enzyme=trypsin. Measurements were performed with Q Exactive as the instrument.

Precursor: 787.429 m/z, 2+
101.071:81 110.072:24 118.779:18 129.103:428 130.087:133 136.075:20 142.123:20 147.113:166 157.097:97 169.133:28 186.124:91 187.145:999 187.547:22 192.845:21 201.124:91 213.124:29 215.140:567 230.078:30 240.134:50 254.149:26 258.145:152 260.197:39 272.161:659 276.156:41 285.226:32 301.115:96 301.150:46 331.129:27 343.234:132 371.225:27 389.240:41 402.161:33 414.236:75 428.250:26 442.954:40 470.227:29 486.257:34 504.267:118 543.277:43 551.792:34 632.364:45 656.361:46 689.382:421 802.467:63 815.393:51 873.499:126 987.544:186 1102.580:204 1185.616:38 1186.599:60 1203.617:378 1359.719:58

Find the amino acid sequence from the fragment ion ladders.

The precursor at m/z 787.429, charge 2+, has a neutral mass of 1572.843 Da.

y series, read from the C-terminus, starting from water plus a proton (19.018):
y1 147.113: +128.095 = K
y2 276.156: +129.043 = E
y3 389.240: +113.084 = L/I
y4 504.267: +115.027 = D
y5 632.364: +128.097 = K
y6 689.382: +57.018 = G
y7 802.467: +113.085 = L/I
y8 873.499: +71.032 = A
y9 987.544: +114.045 = N
y10 1102.580: +115.036 = tentatively D
y11 1203.617: +101.037 = T
y 1359.719: +156.102 = maybe R, or G + V; order not shown
Taking the last y ion from MH+ leaves 214.13 = maybe L/I + T; order not shown

The b series goes from the N-terminus, and its starting value is a proton (1.007):
b2 215.140: +214.133 = maybe L/I + T; order not shown
b3 272.161: +57.021 = G
b4 371.225: +99.064 = V
b 1185.616: +814.391 = a stretch of undetermined residues
Interval from the last b ion to the full peptide (MH+ less H2O): 370.22 = a stretch of undetermined residues

Combined: [214.133]GVT[115.036]NALGKDLEK. These steps give only the mass of each gap. Any L could be I.

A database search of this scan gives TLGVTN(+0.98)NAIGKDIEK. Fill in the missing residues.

214.133 Da is TL, whose residues add up to 214.132.
115.036 Da is N(+0.98), whose residues add up to 115.027.
Total: 1572.836 Da calculated, 1572.843 Da from the precursor.

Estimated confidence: 0.90
Alternative assignments: TLGVTNN(+0.98)AIGKDIEK (0.05)
Peaks accounted for, taking the likeliest candidate: 129.103 [y1-H2O]; 130.087 [y1-NH3]; 147.113 [y1]; 157.097 [GV internal]; 186.124 [GK internal]; 187.145 [a2]; 201.124 [VT internal]; 215.140 [b2]; 230.078 [N(+0.98)N internal]; 254.149 [b3-H2O]; 258.145 [y2-H2O]; 272.161 [b3]; 276.156 [y2]; 301.115 [N(+0.98)NA internal]; 301.150 [GKD internal]; 343.234 [a4]; 371.225 [b4]; 389.240 [y3]; 402.161 [TN(+0.98)NA internal]; 414.236 [IGKD internal]; 428.250 [y8-H2O 2+]; 486.257 [y4-H2O]; 504.267 [y4]; 543.277 [y10-NH3 2+]; 551.792 [y10 2+]; 632.364 [y5]; 689.382 [y6]; 802.467 [y7]; 873.499 [y8]; 987.544 [y9]; 1102.580 [y10]; 1185.616 [b12]; 1186.599 [y11-NH3]; 1203.617 [y11]; 1359.719 [y13]